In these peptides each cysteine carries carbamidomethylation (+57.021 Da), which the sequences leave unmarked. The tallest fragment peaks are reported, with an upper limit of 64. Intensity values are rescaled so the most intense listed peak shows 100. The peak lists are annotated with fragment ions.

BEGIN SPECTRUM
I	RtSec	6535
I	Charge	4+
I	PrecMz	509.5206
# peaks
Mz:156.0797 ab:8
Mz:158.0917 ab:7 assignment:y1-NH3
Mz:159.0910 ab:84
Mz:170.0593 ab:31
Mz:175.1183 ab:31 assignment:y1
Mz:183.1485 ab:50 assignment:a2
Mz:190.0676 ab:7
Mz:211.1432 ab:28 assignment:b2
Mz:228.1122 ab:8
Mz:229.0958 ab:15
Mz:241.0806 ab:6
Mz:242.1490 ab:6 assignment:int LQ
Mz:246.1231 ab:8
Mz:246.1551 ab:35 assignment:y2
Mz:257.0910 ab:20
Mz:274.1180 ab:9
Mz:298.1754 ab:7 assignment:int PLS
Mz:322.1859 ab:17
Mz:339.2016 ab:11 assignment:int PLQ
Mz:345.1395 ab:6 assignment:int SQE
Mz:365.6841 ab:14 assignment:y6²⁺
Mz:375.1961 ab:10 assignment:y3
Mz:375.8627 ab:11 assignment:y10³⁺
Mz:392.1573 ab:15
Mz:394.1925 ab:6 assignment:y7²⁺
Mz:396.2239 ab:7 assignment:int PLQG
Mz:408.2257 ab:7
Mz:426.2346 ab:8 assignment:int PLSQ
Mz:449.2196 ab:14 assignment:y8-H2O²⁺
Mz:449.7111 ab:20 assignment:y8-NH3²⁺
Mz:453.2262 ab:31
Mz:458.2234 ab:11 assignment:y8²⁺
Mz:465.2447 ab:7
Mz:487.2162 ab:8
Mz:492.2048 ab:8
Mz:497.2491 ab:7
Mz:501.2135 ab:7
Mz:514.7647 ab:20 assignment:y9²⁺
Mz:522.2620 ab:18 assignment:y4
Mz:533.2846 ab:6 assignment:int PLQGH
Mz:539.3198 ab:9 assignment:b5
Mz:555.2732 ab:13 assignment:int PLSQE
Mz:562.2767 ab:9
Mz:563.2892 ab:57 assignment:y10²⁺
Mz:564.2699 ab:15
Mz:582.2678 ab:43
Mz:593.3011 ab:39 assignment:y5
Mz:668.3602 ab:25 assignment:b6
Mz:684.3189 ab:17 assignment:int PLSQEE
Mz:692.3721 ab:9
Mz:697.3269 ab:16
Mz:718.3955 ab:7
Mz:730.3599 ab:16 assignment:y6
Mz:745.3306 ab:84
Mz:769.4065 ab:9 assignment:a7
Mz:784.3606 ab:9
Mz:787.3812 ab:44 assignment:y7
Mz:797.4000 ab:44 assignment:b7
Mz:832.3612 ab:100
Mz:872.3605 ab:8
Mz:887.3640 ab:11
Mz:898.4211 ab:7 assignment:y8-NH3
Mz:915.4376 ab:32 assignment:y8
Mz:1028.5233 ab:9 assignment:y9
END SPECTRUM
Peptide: IPLSQEEIPLQGHAFEAR [99%]
PTMs: none
Molecular formula: C91H143N25O28
Monoisotopic mass: 2034.0534 Da
Precursor mass error: -0.1 ppm
Backbone bonds with an ion: 14 of 17
Source protein: Methylcrotonoyl-CoA carboxylase subunit alpha, mitochondrial (Mccc1, Q99MR8)
Species: Mus musculus
Residues whose order the peaks leave open: I1-P2, L3-Q5
Likely interfering peptide: WSYEMFR [z=2] - b2 274.1180, y2 322.1859, y3 453.2262, y4 582.2678, y5 745.3306, y6 832.3612

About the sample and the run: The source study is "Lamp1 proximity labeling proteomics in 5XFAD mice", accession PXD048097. Source species: Mus musculus. The proteins were cleaved with trypsin. MS2 spectra: HCD, acquired on Q Exactive.